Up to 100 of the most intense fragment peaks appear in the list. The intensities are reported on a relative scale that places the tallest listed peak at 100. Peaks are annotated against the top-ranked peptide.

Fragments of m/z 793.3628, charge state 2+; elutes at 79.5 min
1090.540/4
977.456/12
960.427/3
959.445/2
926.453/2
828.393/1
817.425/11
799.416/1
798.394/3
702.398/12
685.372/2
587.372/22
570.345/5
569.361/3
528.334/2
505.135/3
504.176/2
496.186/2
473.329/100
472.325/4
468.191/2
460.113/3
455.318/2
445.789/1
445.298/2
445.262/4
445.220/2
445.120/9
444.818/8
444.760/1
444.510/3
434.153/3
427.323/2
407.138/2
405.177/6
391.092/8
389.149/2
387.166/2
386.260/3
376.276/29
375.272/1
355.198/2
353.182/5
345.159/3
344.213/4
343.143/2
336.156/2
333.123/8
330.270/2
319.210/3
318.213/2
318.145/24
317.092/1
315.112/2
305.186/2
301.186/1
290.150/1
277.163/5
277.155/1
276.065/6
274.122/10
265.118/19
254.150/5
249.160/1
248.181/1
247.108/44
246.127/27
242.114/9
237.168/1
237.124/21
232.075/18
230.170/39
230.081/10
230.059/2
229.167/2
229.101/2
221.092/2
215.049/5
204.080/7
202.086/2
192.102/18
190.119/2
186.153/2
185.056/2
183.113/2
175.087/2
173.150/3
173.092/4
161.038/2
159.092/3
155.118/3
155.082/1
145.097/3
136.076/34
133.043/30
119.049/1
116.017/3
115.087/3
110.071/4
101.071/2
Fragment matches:
ion	m/z
y1	376.276
y2	473.329
y3	587.372
y4	702.398
y5	817.425
y6	977.456
y7	1090.540
b2	265.118
b3	336.156
b4	496.186
y2-H2O	455.318
y3-H2O	569.361
y3-NH3	570.345
y4-NH3	685.372
y5-H2O	799.416
y6-H2O	959.445
y6-NH3	960.427
b2-H2O	247.108
b3-H2O	318.145
a2	237.124
a4	468.191
internal TA-CO	145.097
internal TA-H2O	155.082
internal TA	173.092
internal AC(cam)-CO	204.080
internal AC(cam)	232.075
internal C(cam)L-CO	246.127
internal C(cam)L	274.122
internal C(cam)D	276.065
internal TAC(cam)-H2O	315.112
internal TAC(cam)	333.123
internal AC(cam)L	345.159
internal LC(cam)D	389.149
internal C(cam)DD	391.092
internal C(cam)LC(cam)	434.153
internal LC(cam)DD	504.176
internal C(cam)DDN	505.135
immonium C(cam)	133.043
immonium Y	136.076
cleaved tag	230.170
Top hit: YTAC(cam)LC(cam)DDNPK(tmt) (prob. 99%)
Modifications: carbamidomethylation on C4, carbamidomethylation on C6 and a TMT 6/10/11-plex tag on K11 | Formula: C63[13C]4H105N16[15N]O23S2 | Monoisotopic mass: 1584.7115 Da | From protein: Prolactin-inducible protein (PIP, P12273) | Location: 86-96

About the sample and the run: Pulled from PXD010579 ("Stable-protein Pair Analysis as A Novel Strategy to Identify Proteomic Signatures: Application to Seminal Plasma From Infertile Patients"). The sample under study is from Homo sapiens. Experimental condition: material: seminal plasma. The peptides result from digestion with trypsin. Peptides were fragmented with HCD and the spectra were recorded on LTQ Orbitrap Velos.